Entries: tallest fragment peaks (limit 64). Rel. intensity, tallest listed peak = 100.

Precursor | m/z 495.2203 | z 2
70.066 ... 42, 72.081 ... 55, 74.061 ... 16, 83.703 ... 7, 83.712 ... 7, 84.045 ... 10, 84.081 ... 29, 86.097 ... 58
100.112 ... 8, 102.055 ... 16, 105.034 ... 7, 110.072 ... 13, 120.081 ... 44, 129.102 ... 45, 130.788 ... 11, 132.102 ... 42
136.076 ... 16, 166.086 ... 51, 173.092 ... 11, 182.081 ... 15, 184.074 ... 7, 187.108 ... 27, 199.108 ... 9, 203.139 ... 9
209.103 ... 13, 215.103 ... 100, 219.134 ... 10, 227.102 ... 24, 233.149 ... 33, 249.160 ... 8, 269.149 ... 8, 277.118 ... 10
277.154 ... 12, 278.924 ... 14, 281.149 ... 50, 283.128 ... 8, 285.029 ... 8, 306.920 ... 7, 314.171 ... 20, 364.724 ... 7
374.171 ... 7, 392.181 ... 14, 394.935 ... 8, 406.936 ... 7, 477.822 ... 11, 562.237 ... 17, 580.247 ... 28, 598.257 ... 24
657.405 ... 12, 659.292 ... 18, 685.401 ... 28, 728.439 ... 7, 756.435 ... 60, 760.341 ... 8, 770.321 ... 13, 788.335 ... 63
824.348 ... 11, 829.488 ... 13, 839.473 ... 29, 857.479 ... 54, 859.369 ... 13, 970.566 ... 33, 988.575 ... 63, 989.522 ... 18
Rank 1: AHSQSSPEF (high)
Modified residues: none; Monoisotopic mass: 988.4250 Da; Explained intensity: 20%; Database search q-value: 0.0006; Stretches of unproven order: A1-H2, S3-S6, P7-E8
Fragment annotation: y1+ 166.086, y3+ 392.181, b2+ 209.103, b6+ 598.257, b8+ 824.348, y2-H2O+ 277.118, y3-H2O+ 374.171, b6-H2O+ 580.247, imm(P) 70.066, imm(E-H2O) 84.045, imm(E) 102.055, imm(H) 110.072, imm(F) 120.081

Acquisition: Source organism: Homo sapiens. Proteogenomic study of the MHC class I immunopeptidome of primary non-small cell lung cancer tumors, using sample-specific RNA-seq databases to identify MHC I-associated peptides and classify them as mutated or unmutated tumor antigens. All runs are tumor samples from individual patients, some injected twice, with no treatment or control groups. Recorded for this sample: material: lung tumor tissue; clinical group: non-small cell lung carcinoma; extract: MHC class I immunoprecipitation (W6/32), eluted peptides. A protease was not used on the sample before the peptides were measured. Instrument = orbitrap.